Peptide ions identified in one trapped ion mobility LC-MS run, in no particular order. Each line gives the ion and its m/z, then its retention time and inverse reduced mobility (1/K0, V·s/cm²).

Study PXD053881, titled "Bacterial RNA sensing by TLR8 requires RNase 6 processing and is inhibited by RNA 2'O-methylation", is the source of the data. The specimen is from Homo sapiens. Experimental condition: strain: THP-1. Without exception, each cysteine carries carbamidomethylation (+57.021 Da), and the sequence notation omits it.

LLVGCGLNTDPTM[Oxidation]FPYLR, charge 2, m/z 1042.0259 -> 1/K0 1.167, RT 82.9 min
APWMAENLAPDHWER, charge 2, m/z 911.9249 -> 1/K0 1.150, RT 67.2 min
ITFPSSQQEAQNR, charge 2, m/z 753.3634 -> 1/K0 0.990, RT 28.8 min
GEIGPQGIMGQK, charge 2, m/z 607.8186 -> 1/K0 0.921, RT 37.5 min
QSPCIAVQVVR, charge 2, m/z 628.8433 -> 1/K0 0.915, RT 41.0 min
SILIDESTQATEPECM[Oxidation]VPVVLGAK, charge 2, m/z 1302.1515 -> 1/K0 1.308, RT 75.8 min
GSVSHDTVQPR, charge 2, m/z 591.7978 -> 1/K0 0.893, RT 6.3 min
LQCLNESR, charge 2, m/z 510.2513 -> 1/K0 0.845, RT 11.1 min
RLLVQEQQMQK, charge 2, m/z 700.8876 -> 1/K0 0.988, RT 17.6 min
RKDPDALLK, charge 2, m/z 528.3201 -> 1/K0 0.864, RT 8.7 min
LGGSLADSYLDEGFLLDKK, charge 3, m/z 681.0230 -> 1/K0 0.926, RT 77.6 min
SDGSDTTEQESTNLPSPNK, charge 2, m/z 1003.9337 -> 1/K0 1.133, RT 24.2 min
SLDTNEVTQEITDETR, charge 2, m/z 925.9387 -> 1/K0 1.089, RT 63.4 min
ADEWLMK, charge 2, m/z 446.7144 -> 1/K0 0.755, RT 38.6 min
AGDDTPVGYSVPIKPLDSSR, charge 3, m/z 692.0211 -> 1/K0 0.870, RT 58.1 min
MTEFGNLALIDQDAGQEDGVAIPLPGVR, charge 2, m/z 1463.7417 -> 1/K0 1.397, RT 89.0 min
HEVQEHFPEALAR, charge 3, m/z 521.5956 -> 1/K0 0.855, RT 27.2 min
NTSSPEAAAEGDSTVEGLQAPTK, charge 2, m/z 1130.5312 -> 1/K0 1.188, RT 43.2 min
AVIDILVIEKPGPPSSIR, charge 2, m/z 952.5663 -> 1/K0 1.214, RT 74.2 min
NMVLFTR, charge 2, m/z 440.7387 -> 1/K0 0.791, RT 44.0 min
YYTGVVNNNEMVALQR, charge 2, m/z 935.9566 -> 1/K0 1.128, RT 58.4 min
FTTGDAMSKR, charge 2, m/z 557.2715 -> 1/K0 0.908, RT 10.5 min
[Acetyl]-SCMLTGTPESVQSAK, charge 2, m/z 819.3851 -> 1/K0 1.047, RT 43.6 min
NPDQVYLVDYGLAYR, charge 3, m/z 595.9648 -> 1/K0 0.879, RT 74.5 min
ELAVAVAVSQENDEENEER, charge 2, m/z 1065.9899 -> 1/K0 1.166, RT 50.1 min
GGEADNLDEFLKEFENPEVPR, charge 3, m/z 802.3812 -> 1/K0 0.921, RT 87.1 min
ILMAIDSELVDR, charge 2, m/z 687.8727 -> 1/K0 1.006, RT 71.0 min
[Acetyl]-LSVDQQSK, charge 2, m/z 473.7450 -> 1/K0 0.844, RT 24.0 min
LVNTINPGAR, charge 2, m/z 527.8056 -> 1/K0 0.850, RT 20.9 min
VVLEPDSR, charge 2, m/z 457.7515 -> 1/K0 0.823, RT 16.5 min
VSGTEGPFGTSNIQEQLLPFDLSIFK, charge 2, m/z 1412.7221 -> 1/K0 1.380, RT 94.4 min
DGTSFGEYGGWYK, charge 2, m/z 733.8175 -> 1/K0 1.002, RT 64.1 min
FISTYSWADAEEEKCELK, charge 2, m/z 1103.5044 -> 1/K0 1.321, RT 61.2 min
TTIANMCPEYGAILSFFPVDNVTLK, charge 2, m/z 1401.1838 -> 1/K0 1.411, RT 94.2 min
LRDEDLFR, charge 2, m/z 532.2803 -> 1/K0 0.896, RT 28.7 min
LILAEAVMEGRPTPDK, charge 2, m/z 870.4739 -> 1/K0 1.167, RT 59.8 min
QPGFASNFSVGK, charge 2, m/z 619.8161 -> 1/K0 0.926, RT 45.2 min
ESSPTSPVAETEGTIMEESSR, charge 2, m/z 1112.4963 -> 1/K0 1.172, RT 62.1 min
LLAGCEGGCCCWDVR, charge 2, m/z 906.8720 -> 1/K0 1.079, RT 50.7 min
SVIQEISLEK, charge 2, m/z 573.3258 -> 1/K0 0.884, RT 52.9 min
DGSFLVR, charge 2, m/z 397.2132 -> 1/K0 0.725, RT 32.4 min
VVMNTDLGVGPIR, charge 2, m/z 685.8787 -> 1/K0 0.973, RT 60.6 min
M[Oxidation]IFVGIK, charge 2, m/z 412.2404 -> 1/K0 0.756, RT 41.0 min
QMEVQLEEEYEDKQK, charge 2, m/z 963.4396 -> 1/K0 1.197, RT 38.9 min
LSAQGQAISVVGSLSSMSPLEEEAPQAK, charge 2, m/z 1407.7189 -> 1/K0 1.446, RT 84.2 min
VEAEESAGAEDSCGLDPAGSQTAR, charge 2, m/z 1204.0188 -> 1/K0 1.220, RT 32.1 min
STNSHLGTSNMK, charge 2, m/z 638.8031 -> 1/K0 0.935, RT 6.6 min
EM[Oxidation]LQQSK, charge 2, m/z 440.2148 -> 1/K0 0.773, RT 0.3 min
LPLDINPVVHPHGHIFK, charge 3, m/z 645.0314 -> 1/K0 0.940, RT 56.6 min
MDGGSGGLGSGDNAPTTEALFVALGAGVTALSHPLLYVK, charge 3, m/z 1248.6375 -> 1/K0 1.416, RT 95.2 min
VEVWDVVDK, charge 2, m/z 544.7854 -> 1/K0 0.860, RT 59.6 min
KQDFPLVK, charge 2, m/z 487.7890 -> 1/K0 0.849, RT 22.6 min
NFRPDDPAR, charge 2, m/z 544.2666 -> 1/K0 0.857, RT 10.0 min
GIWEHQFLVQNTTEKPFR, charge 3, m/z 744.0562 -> 1/K0 0.960, RT 61.9 min
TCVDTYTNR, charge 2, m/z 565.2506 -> 1/K0 0.881, RT 12.6 min
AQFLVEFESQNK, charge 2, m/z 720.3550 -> 1/K0 0.985, RT 62.7 min
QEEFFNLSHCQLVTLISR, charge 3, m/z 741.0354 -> 1/K0 0.886, RT 83.4 min
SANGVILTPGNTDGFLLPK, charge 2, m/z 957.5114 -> 1/K0 1.143, RT 80.8 min
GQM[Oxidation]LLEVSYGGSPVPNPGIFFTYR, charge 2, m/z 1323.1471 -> 1/K0 1.393, RT 88.8 min